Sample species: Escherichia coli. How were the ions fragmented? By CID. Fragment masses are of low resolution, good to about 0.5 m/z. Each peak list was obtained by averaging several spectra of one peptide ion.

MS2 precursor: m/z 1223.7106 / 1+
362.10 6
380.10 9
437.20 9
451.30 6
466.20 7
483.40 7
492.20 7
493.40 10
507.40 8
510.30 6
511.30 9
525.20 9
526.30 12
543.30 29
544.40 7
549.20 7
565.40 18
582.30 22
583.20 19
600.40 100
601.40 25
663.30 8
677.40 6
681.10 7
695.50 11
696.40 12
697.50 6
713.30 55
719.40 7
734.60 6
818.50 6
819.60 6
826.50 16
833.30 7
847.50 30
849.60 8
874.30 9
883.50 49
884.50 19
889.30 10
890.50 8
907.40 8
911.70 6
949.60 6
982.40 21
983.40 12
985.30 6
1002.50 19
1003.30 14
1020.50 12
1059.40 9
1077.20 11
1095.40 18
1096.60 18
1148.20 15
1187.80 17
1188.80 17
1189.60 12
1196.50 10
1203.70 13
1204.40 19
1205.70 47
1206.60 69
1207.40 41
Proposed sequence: GAIVGIIGPNGAGK
Confidence: almost certain, 99%
Mods: none
Formula: C54H94N16O16
Share of listed intensity explained: 49%
Cleavages seen: 7 of 13
Protein match: Energy-dependent translational throttle protein EttA (ettA, P0A9W3)
Residues: 349-362
Fragment annotation: 543.30 y(6), 600.40 y(7), 713.30 y(8), 826.50 y(9), 883.50 y(10), 982.40 y(11), 511.30 b(6), 1020.50 b(12), 525.20 y(6)-18, 526.30 y(6)-17, 1002.50 b(12)-18, 1205.70 p-18, 1206.60 p-17, 544.40 y(6)+i, 601.40 y(7)+i, 884.50 y(10)+i, 983.40 y(11)+i